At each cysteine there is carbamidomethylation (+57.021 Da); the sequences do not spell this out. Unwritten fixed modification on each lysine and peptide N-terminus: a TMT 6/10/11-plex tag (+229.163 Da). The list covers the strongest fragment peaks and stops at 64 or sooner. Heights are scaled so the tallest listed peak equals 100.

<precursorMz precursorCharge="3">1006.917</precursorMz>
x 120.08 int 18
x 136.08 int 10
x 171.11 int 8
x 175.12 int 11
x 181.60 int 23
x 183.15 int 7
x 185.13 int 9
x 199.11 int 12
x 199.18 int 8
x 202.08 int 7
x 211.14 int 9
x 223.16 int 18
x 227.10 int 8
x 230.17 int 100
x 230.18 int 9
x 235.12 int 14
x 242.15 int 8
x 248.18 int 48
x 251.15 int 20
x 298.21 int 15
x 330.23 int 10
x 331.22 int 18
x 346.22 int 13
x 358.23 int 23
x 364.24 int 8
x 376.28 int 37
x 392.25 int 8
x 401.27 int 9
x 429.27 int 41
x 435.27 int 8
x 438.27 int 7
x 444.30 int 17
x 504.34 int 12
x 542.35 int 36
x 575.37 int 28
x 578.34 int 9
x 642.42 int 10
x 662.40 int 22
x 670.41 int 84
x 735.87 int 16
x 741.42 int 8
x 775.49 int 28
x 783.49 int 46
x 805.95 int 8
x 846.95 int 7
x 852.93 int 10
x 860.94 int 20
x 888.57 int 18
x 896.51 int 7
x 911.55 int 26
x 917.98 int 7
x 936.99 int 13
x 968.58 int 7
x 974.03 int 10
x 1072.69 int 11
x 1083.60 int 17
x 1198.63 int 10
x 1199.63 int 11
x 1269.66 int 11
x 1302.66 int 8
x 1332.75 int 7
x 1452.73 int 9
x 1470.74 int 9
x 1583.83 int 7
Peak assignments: 376.28 = y1 | 504.34 = y2 | 575.37 = y3 | 662.40 = y4 | 775.49 = y5 | 888.57 = y6 | 1072.69 = y8 | 358.23 = b1 | 429.27 = b2 | 542.35 = b3 | 670.41 = b4 | 783.49 = b5 | 911.55 = b6 | 968.58 = b7 | 1083.60 = b8 | 1198.63 = b9 | 1269.66 = b10 | 1470.74 = b12 | 1583.83 = b13 | 860.94 = b14(2+) | 974.03 = b16(2+) | 1452.73 = b12-H2O | 330.23 = a1 | 401.27 = a2 | 642.42 = a4 | 185.13 = int. AL | 202.08 = int. NS | 223.16 = int. LH-CO | 242.15 = int. LQ | 251.15 = int. LH | 298.21 = int. LLA | 364.24 = int. LHL | 435.27 = int. HLLA | 230.17 = cleaved tag | 1199.63 = b9+i
Leading candidate: QALQLQGDDANSLHLLALLLSAQK
Probability correct: 99%
Other contenders: none found
Mods: only the fixed ones; Formula: C128[13C]8H230N34[15N]2O40; Calculated monoisotopic mass: 3017.7279 Da; Intensity explained: 68%; Backbone bonds with an ion: 20 of 23; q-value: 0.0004; Protein's organism: Rattus norvegicus; Order taken from the database: N11-S12, A17-L18

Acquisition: Source species: Rattus norvegicus. Sample conditions: material: whole brain. Digestion enzyme: trypsin. Measured on Orbitrap Fusion (HCD).